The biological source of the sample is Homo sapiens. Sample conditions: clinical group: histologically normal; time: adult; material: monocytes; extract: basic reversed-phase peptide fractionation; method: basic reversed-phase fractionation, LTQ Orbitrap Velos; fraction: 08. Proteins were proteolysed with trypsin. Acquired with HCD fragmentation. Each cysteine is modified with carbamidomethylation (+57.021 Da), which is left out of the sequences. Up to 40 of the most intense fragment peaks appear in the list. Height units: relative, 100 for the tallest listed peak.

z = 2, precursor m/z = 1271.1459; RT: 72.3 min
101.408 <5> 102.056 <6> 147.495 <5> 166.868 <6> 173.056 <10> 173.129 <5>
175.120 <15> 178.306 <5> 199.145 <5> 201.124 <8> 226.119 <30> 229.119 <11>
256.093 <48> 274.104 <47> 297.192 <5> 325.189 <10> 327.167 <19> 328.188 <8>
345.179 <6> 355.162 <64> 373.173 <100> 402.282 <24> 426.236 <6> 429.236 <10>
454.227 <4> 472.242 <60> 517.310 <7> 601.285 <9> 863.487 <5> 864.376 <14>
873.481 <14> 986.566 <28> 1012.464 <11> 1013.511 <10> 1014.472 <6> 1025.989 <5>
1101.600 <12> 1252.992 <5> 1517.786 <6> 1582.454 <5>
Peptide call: [Carbamyl]-ETVVEVPQVTWEDIGGLEDVKR
Certainty: very high
PTMs: carbamylation on the N-terminus; Chemical formula: C111H177N29O39; Precursor mass error: +0.6 ppm; Explained intensity: 83%; Bond coverage: 11 of 21; Protein match: Transitional endoplasmic reticulum ATPase (VCP, P55072); Position in protein: 466-487; Species: Homo sapiens; Observed mass: 2540.277 Da; Order not fixed by the main ion series: V6-E12, G15-E18, V20-K21
Fragment annotation:
  175.12 y1+
  402.28 y3+
  517.31 y4+
  873.48 y8+
  986.57 y9+
  1101.60 y10+
  173.06 b1+
  274.10 b2+
  373.17 b3+
  472.24 b4+
  601.29 b5+
  256.09 b2-H2O+
  355.16 b3-H2O+
  454.23 b4-H2O+
  345.18 a3+
  173.13 internal-TV-CO
  199.15 internal-VV
  201.12 internal-TV
  226.12 internal-PQ
  229.12 internal-VE
  325.19 internal-VPQ
  328.19 internal-VVE
  426.24 internal-PQVT
  429.24 internal-TVVE
  102.06 immonium E